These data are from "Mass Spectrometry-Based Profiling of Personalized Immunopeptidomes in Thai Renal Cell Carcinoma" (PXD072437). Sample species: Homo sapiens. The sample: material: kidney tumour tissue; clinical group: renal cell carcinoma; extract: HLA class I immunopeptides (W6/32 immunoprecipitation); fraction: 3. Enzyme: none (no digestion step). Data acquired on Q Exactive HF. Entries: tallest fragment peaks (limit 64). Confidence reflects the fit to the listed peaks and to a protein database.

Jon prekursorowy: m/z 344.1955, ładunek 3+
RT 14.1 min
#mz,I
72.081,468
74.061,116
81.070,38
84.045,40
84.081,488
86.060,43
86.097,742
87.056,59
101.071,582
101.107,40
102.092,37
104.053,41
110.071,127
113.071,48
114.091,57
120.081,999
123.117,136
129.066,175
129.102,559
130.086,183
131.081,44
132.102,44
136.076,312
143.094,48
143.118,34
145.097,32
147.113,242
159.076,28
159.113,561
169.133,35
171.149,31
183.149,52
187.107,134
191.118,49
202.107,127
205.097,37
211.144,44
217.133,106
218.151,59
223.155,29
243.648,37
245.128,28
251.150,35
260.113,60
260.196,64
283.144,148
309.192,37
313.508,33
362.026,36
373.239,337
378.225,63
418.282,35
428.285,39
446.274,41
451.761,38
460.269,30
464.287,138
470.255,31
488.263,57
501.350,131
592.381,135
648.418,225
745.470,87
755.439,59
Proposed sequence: GAFYKGFIK (99%)
Mods: none
Monoisotopic mass: 1029.5648 Da
Error: -0.1 ppm
Share of listed intensity explained: 56%
Observed mass: 1029.565 Da
Peak identities: 147.113 -> y1 +K; 74.061 -> y1^2; 260.196 -> y2 +I; 464.287 -> y4 +GF; 592.381 -> y5 +K; 755.439 -> y6 +Y; 378.225 -> y6^2; 451.761 -> y7^2 +F; 129.066 -> b2 +GA; 129.102 -> y1-H2O; 130.086 -> y1-NH3; 446.274 -> y4-H2O; 101.071 -> a2; 205.097 -> internal GF; 84.081 -> imm(K-NH3); 86.097 -> imm(L/I); 101.107 -> imm(K); 120.081 -> imm(F); 136.076 -> imm(Y)